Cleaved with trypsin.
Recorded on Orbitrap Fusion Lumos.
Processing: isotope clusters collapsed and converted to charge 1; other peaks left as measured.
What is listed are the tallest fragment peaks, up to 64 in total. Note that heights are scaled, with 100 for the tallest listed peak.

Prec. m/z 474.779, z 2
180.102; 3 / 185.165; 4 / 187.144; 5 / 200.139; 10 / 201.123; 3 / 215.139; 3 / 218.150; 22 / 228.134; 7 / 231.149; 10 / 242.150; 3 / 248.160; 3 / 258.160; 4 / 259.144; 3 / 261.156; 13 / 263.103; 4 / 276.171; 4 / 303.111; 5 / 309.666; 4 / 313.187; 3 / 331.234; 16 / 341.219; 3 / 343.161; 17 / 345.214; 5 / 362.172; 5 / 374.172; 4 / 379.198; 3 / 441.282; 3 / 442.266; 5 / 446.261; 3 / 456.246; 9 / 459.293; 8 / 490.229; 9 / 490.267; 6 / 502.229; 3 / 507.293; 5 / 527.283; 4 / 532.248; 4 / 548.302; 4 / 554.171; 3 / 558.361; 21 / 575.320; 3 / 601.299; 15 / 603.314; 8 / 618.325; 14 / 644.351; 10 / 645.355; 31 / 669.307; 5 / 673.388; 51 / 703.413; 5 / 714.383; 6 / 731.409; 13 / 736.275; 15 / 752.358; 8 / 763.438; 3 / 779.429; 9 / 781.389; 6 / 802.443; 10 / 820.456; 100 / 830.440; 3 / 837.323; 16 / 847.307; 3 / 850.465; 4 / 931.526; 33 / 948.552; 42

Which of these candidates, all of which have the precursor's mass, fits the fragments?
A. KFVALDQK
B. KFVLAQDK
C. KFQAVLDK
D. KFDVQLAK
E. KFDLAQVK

Option D. Matched ions (b and y): 5 for A, 4 for B, 4 for C, 12 for D and 6 for E.

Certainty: 0.99
Labelled peaks: 200.139 is y2-H2O, 201.123 is y2-NH3, 218.150 is y2, 228.134 is VQ internal, 242.150 is QL internal, 258.160 is b2-H2O, 259.144 is b2-NH3, 263.103 is FD internal, 276.171 is b2, 309.666 is b5++, 313.187 is QLA internal, 331.234 is y3, 341.219 is VQL internal, 343.161 is DVQ internal, 362.172 is FDV internal, 374.172 is b3-NH3, 441.282 is y4-H2O, 442.266 is y4-NH3, 456.246 is DVQL internal, 459.293 is y4, 490.229 is FDVQ internal, 490.267 is b4, 558.361 is y5, 601.299 is b5-NH3, 618.325 is b5, 673.388 is y6, 703.413 is a6, 714.383 is b6-NH3, 731.409 is b6, 802.443 is b7, 820.456 is y7, 948.552 is parent